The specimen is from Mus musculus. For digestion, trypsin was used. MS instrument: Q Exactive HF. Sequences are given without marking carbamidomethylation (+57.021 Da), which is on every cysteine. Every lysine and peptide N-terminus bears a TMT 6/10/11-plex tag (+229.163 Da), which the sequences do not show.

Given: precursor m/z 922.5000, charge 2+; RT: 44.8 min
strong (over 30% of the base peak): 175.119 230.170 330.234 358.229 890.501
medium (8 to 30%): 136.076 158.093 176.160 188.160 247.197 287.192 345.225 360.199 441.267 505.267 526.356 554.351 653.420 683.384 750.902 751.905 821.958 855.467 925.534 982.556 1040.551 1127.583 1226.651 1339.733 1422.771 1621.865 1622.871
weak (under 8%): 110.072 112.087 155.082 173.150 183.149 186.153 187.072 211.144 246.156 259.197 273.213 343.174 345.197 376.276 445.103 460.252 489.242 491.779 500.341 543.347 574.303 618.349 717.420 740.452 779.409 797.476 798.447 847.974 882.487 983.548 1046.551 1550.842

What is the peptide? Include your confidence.
QM[+15.9949]LVSGQGPLVENAR (prob. 99%)

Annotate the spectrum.
175.12: y1
246.16: y2
360.20: y3
489.24: y4
798.45: y7
855.47: y8
1040.55: y10
1127.58: y11
1226.65: y12
1339.73: y13
358.23: b1
505.27: b2
618.35: b3
717.42: b4
1046.55: b8
158.09: y1-17
343.17: y3-17
683.38: y6-18
1422.77: y14-64
441.27: b2-64
554.35: b3-64
653.42: b4-64
740.45: b5-64
797.48: b6-64
925.53: b7-64
982.56: b8-64
330.23: a1
890.50: parent-64^2+
112.09: immonium R-17
230.17: tag ion

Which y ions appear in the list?
y1, y2, y3, y4, y7, y8, y10, y11, y12 and y13.